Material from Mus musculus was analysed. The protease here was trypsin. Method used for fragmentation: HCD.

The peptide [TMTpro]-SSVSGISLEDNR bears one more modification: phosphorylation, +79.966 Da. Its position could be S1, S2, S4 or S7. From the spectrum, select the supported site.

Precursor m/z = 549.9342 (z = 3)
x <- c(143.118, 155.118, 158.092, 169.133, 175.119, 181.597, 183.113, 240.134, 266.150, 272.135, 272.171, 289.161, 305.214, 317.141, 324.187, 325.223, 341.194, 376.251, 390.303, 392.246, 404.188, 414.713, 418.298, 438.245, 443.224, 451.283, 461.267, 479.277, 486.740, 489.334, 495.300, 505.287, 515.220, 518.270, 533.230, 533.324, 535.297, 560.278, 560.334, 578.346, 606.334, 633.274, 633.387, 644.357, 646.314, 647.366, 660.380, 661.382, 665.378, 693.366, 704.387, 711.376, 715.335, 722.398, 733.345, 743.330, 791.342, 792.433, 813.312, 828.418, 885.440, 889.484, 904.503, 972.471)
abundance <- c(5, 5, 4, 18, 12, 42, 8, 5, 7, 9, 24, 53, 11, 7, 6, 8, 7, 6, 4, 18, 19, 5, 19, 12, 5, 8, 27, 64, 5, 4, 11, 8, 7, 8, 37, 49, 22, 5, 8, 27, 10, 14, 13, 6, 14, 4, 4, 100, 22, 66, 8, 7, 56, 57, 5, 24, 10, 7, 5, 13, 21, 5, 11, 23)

The modification lies on S7, hence [TMTpro]-SSVSGIS[Phospho]LEDNR. ion(s): b4 at 665.378, b5 at 722.398 and y6 at 813.312 | fits: S7 | does not fit: S4. Supporting ion data: b2 at 479.277, b3 at 578.346 and b5 at 722.398. Fit: S7, not S2. With the modification on S7 there is a fit to b2 at 479.277, b3 at 578.346 and b5 at 722.398; with it on S1 there is not.

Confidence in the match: very strong
What each peak is: 175.119 y1, 289.161 y2, 404.188 y3, 533.230 y4, 646.314 y5, 813.312 y6, 392.246 b1, 479.277 b2, 578.346 b3, 665.378 b4, 722.398 b5, 158.092 y1-NH3, 272.135 y2-NH3, 515.220 y4-H2O, 715.335 y6-H3PO4, 828.418 y7-H3PO4, 414.713 y7-H3PO4^2, 885.440 y8-H3PO4, 443.224 y8-H3PO4^2, 972.471 y9-H3PO4, 486.740 y9-H3PO4^2, 461.267 b2-H2O, 560.334 b3-H2O, 647.366 b4-H2O, 704.387 b5-H2O, 904.503 b7-H3PO4, 451.283 a2, 305.214 tag ion